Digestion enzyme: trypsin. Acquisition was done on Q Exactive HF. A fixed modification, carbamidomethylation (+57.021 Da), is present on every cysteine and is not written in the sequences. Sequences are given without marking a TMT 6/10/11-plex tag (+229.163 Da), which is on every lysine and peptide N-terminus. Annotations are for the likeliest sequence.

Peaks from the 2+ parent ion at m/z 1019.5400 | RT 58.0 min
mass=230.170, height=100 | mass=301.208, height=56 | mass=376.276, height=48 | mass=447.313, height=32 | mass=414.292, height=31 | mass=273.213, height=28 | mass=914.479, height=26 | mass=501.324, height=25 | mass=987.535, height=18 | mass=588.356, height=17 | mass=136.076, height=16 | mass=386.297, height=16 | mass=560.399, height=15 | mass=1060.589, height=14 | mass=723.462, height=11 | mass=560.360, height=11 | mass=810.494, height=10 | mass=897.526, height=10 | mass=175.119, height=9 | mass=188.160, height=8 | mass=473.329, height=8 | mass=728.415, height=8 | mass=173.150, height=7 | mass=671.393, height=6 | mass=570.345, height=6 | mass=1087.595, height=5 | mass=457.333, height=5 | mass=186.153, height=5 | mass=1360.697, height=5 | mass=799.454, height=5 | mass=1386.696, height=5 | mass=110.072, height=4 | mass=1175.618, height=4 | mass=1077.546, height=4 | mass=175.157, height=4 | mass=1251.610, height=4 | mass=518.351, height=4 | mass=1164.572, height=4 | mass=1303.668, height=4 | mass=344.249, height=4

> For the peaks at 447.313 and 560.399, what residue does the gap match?
Spacing 113.086 -> leucine or isoleucine (L/I), residue mass 113.084.

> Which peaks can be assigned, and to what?
376.28: y1 +K; 447.31: y2 +A; 560.40: y3 +L; 723.46: y4 +Y; 810.49: y5 +S; 897.53: y6 +S; 1060.59: y7 +Y; 1175.62: y8 +N[Deamidated]; 1303.67: y10 +GA; 301.21: b1 +A; 414.29: b2 +L; 501.32: b3 +S; 588.36: b4 +S; 570.35: b4-H2O; 671.39: b5-CH4SO; 728.42: b6-CH4SO; 799.45: b7-CH4SO; 914.48: b8-CH4SO; 1077.55: b9-CH4SO; 1164.57: b10-CH4SO; 1251.61: b11-CH4SO; 273.21: a1; 386.30: a2; 473.33: a3; 560.36: a4; 987.54: parent-CH4SO++; 136.08: Y immonium; 230.17: tag ion

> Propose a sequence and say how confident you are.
{"ALSSM[Oxidation]GAN[Deamidated]YSSYLAK": "high"}

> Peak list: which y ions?
y1, y2, y3, y4, y5, y6, y7, y8 and y10.

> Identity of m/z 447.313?
m/z 447.313 is identified as y2, representing the last 2 residues (AK), charge 1+.

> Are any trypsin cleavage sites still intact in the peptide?
No.

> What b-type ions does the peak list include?
b1, b2, b3 and b4.